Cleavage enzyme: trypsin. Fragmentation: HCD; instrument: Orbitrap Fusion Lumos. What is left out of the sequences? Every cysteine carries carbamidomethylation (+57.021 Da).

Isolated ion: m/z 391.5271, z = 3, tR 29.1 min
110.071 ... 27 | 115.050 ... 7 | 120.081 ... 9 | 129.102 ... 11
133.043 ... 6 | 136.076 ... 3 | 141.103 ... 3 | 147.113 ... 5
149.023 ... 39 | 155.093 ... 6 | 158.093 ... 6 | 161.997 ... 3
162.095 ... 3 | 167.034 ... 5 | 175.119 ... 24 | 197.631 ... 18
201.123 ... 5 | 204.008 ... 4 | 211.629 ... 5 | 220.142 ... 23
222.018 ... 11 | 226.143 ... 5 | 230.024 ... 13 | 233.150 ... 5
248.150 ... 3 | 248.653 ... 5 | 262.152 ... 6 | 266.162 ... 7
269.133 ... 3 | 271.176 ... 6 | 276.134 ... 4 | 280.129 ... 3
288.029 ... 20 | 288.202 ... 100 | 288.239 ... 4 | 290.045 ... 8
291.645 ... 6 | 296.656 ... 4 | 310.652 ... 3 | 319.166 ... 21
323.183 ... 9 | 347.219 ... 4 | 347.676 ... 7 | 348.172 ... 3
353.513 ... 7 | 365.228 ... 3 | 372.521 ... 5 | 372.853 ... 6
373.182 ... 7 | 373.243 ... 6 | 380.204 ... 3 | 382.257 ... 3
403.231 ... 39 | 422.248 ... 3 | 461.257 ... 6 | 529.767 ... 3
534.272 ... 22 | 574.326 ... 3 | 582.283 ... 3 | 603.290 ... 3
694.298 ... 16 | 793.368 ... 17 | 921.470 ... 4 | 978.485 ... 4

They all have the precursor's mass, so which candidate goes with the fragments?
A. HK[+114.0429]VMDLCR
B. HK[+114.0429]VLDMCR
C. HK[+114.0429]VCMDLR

Pick C, HK[+114.0429]VCMDLR.

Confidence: almost certain
Matched peaks:
- Imm-H, 110.071
- Imm-C(cam), 133.043
- y1-NH3, 158.093
- y1, 175.119
- y2-NH3, 271.176
- y2, 288.202
- b2, 380.204
- y3, 403.231
- b3-H2O, 461.257
- y4, 534.272
- y5, 694.298
- y6, 793.368